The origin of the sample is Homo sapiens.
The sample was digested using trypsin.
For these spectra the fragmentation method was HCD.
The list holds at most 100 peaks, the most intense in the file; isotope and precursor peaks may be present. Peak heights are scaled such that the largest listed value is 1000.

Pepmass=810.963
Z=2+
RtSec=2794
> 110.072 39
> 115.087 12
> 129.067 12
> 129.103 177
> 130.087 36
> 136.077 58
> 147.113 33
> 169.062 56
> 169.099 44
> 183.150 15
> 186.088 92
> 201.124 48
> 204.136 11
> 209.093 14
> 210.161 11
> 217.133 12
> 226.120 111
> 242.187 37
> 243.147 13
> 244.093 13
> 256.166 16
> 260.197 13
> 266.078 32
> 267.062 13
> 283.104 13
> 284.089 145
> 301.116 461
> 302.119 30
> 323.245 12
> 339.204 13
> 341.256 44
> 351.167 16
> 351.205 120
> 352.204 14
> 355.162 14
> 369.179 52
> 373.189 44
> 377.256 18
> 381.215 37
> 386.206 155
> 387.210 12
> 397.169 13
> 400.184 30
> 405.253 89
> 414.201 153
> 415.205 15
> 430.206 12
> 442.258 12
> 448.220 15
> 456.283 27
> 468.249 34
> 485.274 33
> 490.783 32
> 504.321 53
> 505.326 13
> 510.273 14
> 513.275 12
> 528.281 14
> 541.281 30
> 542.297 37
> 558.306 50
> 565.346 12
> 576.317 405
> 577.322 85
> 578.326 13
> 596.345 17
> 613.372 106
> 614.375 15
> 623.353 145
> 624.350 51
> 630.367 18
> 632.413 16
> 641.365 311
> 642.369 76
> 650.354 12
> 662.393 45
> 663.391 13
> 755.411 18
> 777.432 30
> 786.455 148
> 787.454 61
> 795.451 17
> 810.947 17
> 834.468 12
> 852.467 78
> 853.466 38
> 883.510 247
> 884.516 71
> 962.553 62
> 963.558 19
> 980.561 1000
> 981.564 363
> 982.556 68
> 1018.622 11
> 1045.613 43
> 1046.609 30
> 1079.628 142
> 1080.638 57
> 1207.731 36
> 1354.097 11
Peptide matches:
#1 GQDIKVPPPLPQFGK	99%
Bonds covered: 11 of 14 | Measured neutral mass: 1619.911 Da | Order not shown by the fragments: G1-Q2, P9-L10, P11-Q12
Fragment ions:
y1-18	129.10
y1-17	130.09
y1	147.11
b2-17	169.06
b2	186.09
y2	204.14
internal PQ	226.12
internal IK	242.19
internal QD	244.09
b3-18	283.10
b3-17	284.09
b3	301.12
b3+i	302.12
internal LPQ	339.20
internal IKV	341.26
y3	351.21
internal PQF	373.19
a4	386.21
a4+i	387.21
internal PPPL	405.25
b4	414.20
b4+i	415.21
y8(2+)	442.26
internal DIKV	456.28
internal QDIK	485.27
y9(2+)	490.78
b5	542.30
y5	576.32
y5+i	577.32
y5+2i	578.33
a6	613.37
a6+i	614.38
b6-18	623.35
internal PPPLPQ	630.37
b6	641.37
b6+i	642.37
y7	786.46
y7+i	787.45
y8	883.51
y8+i	884.52
y9	980.56
y9+i	981.56
b10	1045.61
b10+i	1046.61
y10	1079.63
y10+i	1080.64
y11	1207.73